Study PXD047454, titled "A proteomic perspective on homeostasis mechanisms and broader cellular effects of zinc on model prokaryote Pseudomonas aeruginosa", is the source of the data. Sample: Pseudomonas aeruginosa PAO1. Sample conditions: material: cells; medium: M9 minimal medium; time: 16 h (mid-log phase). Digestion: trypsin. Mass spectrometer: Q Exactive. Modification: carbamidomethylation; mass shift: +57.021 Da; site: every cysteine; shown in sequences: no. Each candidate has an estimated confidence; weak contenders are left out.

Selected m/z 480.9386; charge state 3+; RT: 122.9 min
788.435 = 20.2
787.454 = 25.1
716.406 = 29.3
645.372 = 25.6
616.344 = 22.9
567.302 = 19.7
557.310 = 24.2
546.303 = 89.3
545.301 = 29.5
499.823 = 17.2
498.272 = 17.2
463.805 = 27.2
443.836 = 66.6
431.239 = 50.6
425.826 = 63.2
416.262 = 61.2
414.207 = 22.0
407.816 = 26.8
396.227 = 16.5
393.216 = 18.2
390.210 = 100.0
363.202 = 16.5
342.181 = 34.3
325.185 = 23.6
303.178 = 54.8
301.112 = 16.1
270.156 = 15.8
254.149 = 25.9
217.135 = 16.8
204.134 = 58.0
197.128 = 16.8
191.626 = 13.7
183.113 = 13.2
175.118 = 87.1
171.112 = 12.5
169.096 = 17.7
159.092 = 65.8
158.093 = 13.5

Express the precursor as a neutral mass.
By the relation M = (m/z − 1.00728) × 3, M is 1439.794 Da.

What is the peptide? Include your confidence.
{"SKPPFPAAVGVWGK": 0.99}

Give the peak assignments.
159.09: W immonium
204.13: y_2
270.16: b_5-18(2+)
342.18: internal PPF
363.20: b_7(2+)
390.21: y_3
393.22: b_4-17
396.23: internal PAAVG
546.30: y_5
557.31: b_5
645.37: y_6
716.41: y_7
787.45: y_8

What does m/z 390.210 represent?
m/z: 390.210 | Ion: y_3 | Description: the last 3 residues (WGK), charge 1+

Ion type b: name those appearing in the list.
b5 and b7.

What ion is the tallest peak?
m/z: 390.210 | Ion: y_3 | Description: the last 3 residues (WGK), charge 1+

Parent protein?
NADH-quinone oxidoreductase subunit F (nuoF, Q9I0J7), residues 207 to 220.